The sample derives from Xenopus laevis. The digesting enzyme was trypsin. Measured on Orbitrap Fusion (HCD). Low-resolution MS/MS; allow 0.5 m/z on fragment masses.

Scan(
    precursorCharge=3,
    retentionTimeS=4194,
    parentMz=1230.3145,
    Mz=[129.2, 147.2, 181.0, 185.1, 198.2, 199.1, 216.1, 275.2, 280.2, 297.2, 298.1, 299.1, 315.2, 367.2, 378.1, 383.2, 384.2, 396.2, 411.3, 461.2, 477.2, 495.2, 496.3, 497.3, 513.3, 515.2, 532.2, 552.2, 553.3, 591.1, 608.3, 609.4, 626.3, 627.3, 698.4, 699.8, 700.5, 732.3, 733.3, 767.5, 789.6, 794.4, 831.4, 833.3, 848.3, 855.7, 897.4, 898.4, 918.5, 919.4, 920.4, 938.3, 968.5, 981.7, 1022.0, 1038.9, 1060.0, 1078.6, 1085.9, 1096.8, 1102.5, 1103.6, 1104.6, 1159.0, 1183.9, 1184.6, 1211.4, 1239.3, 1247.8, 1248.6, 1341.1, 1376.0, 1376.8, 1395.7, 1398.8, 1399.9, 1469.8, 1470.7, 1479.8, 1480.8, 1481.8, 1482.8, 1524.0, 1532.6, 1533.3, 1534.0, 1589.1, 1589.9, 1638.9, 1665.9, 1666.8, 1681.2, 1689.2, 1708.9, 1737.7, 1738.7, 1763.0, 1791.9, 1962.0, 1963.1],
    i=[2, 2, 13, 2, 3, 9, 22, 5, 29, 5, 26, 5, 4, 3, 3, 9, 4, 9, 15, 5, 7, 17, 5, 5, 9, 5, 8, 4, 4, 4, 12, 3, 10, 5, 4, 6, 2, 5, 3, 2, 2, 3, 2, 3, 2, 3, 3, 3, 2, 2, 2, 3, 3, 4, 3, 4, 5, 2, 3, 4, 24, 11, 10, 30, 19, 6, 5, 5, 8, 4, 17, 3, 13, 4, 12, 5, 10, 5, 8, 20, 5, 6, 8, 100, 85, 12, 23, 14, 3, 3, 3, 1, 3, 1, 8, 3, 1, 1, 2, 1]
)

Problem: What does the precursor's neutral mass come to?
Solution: Taking the proton mass 1.00728 off the m/z and then multiplying by 3 gives 3687.922 Da.

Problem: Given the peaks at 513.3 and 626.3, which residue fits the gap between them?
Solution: It works out to 113.0, which fits leucine or isoleucine (L/I) (residue mass 113.1).

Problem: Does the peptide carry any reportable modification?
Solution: No reportable modification.

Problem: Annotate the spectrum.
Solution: 1532.6 is y30++, 1159.0 is y34+++, 1102.5 is y11, 1589.1 is y31++, 216.1 is b2, 1183.9 is y23++, 495.2 is b5-H2O, 1341.1 is y26++, 1398.8 is y14, 608.3 is b6-H2O, 1103.6 is y11 iso1, 626.3 is b6, 1469.8 is y15, 513.3 is b5, 396.2 is b4-H2O, 199.1 is b2-NH3, 1247.8 is y24++, 1737.7 is y34++, 532.2 is y5, 1470.7 is y15 iso1, 1399.9 is y14 iso1, 515.2 is y5-NH3, 461.2 is y4, 732.3 is y7, 275.2 is y2, 1665.9 is y17-H2O, 198.2 is b2-H2O, 938.3 is b9, 1689.2 is y33++, 733.3 is y7 iso1, 1022.0 is y30+++, 831.4 is y8, 918.5 is y9, 789.6 is y23+++, 129.2 is y1-H2O, 147.2 is y1

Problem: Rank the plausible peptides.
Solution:
1. SQPTVLPSQASVQPNRPFAVDAPQAPSSVSIASVQK	99%

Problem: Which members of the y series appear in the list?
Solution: y1, y2, y4, y5, y7, y8, y9, y11, y14, y15, y23, y24, y26, y30, y31, y33 and y34.